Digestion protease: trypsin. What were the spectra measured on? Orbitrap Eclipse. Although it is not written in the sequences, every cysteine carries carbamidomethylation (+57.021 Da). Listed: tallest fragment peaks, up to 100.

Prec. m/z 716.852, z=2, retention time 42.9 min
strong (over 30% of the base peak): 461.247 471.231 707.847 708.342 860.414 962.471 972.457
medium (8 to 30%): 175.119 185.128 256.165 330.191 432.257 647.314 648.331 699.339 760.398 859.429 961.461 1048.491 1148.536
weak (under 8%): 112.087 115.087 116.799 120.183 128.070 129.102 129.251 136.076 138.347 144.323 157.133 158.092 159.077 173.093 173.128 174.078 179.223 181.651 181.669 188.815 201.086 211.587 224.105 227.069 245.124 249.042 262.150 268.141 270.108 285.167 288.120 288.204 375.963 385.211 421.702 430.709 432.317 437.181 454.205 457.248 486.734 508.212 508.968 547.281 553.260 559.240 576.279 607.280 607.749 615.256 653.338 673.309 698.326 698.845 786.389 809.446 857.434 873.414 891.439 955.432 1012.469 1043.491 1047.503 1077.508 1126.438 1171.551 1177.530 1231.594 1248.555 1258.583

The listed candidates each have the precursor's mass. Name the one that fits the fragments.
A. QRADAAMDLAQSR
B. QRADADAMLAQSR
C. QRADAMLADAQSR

C
Count the b and y ions that match: 14 for A, 14 for B and 20 for C.

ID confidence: 0.99
Matched peaks: imm R-NH3 = 112.09; y1-NH3 = 158.09; y1 = 175.12; y2-NH3 = 245.12; y2 = 262.15; b2-NH3 = 268.14; b2 = 285.17; b4-NH3 = 454.21; y4 = 461.25; b4 = 471.23; b9²⁺ = 486.73; y5-NH3 = 559.24; y5 = 576.28; y6 = 647.31; b6 = 673.31; p-H2O²⁺ = 707.85; p-NH3²⁺ = 708.34; y7 = 760.40; b7 = 786.39; b8 = 857.43; y8-H2O = 873.41; y8 = 891.44; b9-NH3 = 955.43; y9 = 962.47; b9 = 972.46; b10 = 1043.49; y10 = 1077.51; y11 = 1148.54; b11 = 1171.55; b12 = 1258.58
Likely also present: LAAESTPDTNGISR, charge 2, m/z 716.36; its peaks: b2 = 185.13; b3 = 256.17; b4 = 385.21; y4 = 432.26; y8 = 859.43; y10 = 1047.50